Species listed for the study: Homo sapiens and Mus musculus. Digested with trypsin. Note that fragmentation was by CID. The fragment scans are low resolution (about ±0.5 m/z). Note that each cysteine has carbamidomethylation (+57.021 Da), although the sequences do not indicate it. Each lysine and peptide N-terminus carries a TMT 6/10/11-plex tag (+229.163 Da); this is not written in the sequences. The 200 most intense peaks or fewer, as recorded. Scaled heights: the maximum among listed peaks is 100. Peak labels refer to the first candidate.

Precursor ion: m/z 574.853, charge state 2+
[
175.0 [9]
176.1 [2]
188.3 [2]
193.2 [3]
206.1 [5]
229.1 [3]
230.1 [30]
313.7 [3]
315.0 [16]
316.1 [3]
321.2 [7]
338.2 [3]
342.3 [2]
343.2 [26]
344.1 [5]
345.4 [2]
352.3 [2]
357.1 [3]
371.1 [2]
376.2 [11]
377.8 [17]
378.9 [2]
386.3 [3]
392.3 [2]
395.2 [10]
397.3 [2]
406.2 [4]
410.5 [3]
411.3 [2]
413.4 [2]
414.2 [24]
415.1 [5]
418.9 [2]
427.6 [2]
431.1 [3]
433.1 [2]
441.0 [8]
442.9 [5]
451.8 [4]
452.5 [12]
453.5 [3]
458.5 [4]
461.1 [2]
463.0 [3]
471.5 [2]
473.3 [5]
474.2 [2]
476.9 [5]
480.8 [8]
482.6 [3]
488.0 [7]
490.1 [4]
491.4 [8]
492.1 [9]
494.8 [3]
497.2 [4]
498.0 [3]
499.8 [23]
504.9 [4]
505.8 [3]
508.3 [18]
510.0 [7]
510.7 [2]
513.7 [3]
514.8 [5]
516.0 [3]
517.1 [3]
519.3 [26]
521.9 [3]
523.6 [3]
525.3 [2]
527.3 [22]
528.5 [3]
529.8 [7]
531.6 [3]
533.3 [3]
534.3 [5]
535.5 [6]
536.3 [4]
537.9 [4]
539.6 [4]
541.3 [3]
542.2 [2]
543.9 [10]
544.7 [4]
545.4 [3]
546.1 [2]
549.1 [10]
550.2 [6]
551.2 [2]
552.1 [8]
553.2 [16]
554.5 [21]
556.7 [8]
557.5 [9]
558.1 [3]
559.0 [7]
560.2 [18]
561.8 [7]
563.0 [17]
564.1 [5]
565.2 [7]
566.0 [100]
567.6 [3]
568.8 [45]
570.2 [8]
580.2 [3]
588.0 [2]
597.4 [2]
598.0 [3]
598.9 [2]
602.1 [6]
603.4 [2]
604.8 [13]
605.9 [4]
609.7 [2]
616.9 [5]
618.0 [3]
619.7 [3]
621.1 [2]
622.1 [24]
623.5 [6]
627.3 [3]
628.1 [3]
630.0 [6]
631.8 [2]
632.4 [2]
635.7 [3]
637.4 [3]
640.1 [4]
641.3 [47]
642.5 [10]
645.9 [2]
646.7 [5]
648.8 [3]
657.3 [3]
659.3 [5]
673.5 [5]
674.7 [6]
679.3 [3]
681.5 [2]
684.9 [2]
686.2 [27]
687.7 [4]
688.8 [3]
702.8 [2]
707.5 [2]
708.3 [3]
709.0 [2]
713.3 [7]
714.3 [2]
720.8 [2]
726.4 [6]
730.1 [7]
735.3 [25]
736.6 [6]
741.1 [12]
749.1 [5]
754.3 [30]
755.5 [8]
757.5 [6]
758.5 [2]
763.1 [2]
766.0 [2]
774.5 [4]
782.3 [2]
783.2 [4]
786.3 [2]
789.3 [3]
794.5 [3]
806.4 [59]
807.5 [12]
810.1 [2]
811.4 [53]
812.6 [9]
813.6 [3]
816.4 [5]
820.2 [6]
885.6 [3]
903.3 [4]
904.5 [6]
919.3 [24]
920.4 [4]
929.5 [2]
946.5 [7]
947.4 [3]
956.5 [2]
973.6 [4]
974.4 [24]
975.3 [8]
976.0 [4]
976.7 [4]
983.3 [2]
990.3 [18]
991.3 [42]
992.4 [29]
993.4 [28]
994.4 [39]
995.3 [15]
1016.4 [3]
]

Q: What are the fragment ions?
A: 175.0 [y1], 315.0 [a1], 343.2 [b1], 395.2 [y3], 414.2 [b2], 415.1 [b2 M+1], 508.3 [y4], 527.3 [b3], 566.0 [prec-H2O++], 622.1 [y5], 641.3 [b4], 735.3 [y6], 754.3 [b5], 806.4 [y7], 807.5 [y7 M+1], 811.4 [b6], 812.6 [b6 M+1], 974.4 [b7], 975.3 [b7 M+1]

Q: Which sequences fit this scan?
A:
1) LAINLGYR | very high

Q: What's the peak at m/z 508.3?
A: Peak m/z 508.3 -> y4: the last 4 residues (LGYR), charge 1+.

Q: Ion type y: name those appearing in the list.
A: y1, y3, y4, y5, y6 and y7.

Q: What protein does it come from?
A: 1,5-anhydro-D-fructose reductase (Akr1e2, Q9DCT1, Mus musculus), residues 25 to 32.

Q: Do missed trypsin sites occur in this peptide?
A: Missed sites: 0.